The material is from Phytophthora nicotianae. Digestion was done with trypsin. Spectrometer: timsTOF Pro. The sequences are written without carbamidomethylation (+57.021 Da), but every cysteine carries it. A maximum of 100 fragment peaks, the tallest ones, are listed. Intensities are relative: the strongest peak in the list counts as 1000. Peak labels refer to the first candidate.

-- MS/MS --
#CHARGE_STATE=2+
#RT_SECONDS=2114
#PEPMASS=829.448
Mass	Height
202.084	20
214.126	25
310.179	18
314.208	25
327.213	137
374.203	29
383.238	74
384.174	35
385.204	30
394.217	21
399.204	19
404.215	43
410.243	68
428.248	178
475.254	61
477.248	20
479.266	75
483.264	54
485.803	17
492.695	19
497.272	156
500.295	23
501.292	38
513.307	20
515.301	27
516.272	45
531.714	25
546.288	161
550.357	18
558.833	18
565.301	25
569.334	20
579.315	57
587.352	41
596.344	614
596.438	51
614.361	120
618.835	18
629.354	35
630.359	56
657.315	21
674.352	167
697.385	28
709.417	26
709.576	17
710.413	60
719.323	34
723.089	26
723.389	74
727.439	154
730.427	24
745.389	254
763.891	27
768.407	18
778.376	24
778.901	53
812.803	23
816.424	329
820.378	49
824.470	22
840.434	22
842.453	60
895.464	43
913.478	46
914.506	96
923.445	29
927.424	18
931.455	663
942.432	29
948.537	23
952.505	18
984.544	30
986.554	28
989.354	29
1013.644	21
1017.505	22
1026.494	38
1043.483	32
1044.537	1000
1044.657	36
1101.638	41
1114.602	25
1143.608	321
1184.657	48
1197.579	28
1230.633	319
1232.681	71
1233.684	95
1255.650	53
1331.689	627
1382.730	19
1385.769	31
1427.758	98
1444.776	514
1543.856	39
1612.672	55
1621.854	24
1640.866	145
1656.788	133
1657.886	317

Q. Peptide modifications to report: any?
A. The answer is no.

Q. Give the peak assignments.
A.
b3-NH3 310.179
VIT internal 314.208
QAAQ internal 399.204
y3 404.215
b4-H2O 410.243
b4 428.248
y4 475.254
b5-H2O 497.272
y5 546.288
b6-H2O 596.344
b6 614.361
y6-NH3 657.315
y6 674.352
b7-NH3 710.413
b7 727.439
y7 745.389
y8 816.424
y9 931.455
b10 984.544
y10 1044.537
y11 1143.608
y12 1230.633
y13 1331.689
b14 1382.730
y14-NH3 1427.758
y14 1444.776
y15 1543.856
precursor 1657.886

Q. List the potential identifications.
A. NVITSVLDAAQAAQEK 99%

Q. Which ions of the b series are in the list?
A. b4, b6, b7, b10 and b14.

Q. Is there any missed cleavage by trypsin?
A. None.

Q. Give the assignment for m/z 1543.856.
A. m/z 1543.856 is identified as y15, representing the last 15 residues (VITSVLDAAQAAQEK), charge 1+.